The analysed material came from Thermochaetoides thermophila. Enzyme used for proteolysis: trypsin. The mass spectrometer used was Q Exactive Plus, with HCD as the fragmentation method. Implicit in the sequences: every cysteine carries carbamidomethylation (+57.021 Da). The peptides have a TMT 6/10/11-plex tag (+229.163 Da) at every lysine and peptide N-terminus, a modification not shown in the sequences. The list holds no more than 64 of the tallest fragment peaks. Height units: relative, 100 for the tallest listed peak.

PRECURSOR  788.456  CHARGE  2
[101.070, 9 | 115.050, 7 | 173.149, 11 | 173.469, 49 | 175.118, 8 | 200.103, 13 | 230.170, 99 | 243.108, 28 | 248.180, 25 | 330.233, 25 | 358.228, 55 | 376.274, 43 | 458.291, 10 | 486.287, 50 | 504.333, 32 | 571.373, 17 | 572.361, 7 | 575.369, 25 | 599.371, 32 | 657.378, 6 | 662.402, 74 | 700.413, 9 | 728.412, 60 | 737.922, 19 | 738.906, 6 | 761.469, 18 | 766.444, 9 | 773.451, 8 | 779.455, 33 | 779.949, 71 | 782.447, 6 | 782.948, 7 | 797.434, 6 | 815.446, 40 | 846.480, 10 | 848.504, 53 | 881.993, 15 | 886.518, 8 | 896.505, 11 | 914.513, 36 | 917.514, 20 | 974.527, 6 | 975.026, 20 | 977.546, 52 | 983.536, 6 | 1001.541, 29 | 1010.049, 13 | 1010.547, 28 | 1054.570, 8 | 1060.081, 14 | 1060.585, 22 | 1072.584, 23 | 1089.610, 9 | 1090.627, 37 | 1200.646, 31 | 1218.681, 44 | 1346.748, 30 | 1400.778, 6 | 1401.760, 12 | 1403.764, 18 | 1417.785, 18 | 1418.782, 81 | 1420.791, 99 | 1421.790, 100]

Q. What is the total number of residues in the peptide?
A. Number of residues: 10.

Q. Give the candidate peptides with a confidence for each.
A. QQLESVSAQK (very strong, 99%)

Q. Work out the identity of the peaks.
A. y1 (376.274), y2 (504.333), y3 (575.369), y4 (662.402), y5 (761.469), y6 (848.504), y7 (977.546), y8 (1090.627), y9 (1218.681), b1 (358.228), b2 (486.287), b3 (599.371), b4 (728.412), b5 (815.446), b6 (914.513), b7 (1001.541), b8 (1072.584), b9 (1200.646), b5-H2O (797.434), b6-H2O (896.505), b7-H2O (983.536), b8-H2O (1054.570), a1 (330.233), a2 (458.291), a3 (571.373), a4 (700.413), a6 (886.518), precursor-H2O(2+) (779.455), precursor-NH3(2+) (779.949), internal-AQ (200.103), imm(Q) (101.070), cleaved tag (230.170)